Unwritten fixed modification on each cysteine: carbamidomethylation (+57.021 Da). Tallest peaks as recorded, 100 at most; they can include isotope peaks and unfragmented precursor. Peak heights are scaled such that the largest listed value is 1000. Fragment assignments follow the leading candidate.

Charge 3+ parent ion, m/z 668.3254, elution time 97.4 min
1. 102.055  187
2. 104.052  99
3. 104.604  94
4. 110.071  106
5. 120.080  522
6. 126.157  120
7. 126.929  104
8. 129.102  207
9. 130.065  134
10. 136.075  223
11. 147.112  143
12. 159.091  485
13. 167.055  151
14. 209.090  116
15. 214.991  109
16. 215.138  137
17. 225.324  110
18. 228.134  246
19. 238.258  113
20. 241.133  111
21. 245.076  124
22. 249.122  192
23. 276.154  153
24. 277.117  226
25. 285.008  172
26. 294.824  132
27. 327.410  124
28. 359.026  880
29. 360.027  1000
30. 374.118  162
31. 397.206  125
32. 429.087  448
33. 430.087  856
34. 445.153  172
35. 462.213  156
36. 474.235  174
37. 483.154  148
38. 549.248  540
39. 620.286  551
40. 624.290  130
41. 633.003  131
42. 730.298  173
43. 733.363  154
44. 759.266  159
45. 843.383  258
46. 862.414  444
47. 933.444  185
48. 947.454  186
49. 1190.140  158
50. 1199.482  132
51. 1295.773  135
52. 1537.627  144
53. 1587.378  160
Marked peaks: 102.055 is imm(E) | 129.102 is y1-18 | 130.065 is y2-17(2+) | 147.112 is y1 | 159.091 is imm(W) | 276.154 is y2 | 374.118 is int. DEE | 445.153 is int. DEEA | 462.213 is y4 | 549.248 is y5 | 620.286 is y6 | 730.298 is b6 | 733.363 is y7 | 843.383 is b7 | 862.414 is y8 | 933.444 is y9
Best match: WVDEEAIVQAEIASADEK
Estimated probability: 99%
PTMs: none
Molecular formula: C87H135N21O33
Mass error: +0.6 ppm
Explained intensity: 33%
Backbone bonds with an ion: 10 of 17
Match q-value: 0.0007
Taxon: Brugia malayi
Neutral mass: 2001.954 Da
Residues the ladder does not order: W1-A6, V8-Q9, A15-D16

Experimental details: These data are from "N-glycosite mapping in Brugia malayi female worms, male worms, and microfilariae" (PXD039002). Source species: Brugia malayi. The sample: material: whole worms; time: adult female; treatment: PNGase F deglycosylation in 18O water; extract: total tryptic peptides (no enrichment). Proteolytic enzyme: trypsin. Precursors were fragmented using HCD; instrument: Q Exactive.